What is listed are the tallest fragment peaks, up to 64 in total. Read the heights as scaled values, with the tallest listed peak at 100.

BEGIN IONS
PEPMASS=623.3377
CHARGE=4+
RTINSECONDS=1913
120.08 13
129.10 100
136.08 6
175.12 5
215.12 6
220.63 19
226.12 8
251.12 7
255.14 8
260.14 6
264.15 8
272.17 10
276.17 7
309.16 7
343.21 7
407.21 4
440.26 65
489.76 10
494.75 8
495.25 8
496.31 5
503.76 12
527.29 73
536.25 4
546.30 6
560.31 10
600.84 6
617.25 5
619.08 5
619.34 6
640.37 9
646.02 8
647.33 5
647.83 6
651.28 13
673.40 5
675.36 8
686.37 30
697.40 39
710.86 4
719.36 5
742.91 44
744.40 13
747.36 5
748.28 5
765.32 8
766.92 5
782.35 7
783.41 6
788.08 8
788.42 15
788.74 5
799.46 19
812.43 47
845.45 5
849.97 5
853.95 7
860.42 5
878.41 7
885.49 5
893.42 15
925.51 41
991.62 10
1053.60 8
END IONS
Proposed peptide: KMFEDNKLLGNFKLDGISPAPR
Confidence: 0.99
Alternative assignments: none
Mods: none; Calculated mass: 2489.3101 Da; Precursor error: +4.7 ppm; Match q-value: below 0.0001; Observed mass: 2489.322 Da; Order not shown by the fragments: G10-N11
Peak labels: imm(F) (120.08) | y1 (175.12) | y4++ (220.63) | y2-NH3 (255.14) | b2 (260.14) | y5++ (264.15) | y2 (272.17) | internal FK (276.17) | y3 (343.21) | b3 (407.21) | y4 (440.26) | b8-H2O++ (494.75) | b8-NH3++ (495.25) | b8++ (503.76) | y5 (527.29) | b4 (536.25) | y11++ (600.84) | precursor-NH3++++ (619.08) | precursor-NH3++++ isotope (619.34) | y6 (640.37) | b5 (651.28) | y13++ (686.37) | y7 (697.40) | b12++ (719.36) | y14++ (742.91) | y20+++ (744.40) | b6 (765.32) | b13++ (783.41) | y21+++ (788.08) | y21+++ isotope (788.42) | y15++ (799.46) | y8 (812.43) | b7 (893.42) | y9 (925.51) | y10 (1053.60)

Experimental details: The sample was taken from Akkermansia muciniphila ATCC BAA-835. Sample conditions: strain: MucT (ATCC BAA-835); material: cells; medium: basal medium; treatment: vehicle control; time: 12 h. Peptides were produced with trypsin as the protease. Setup: Orbitrap Exploris 480, HCD.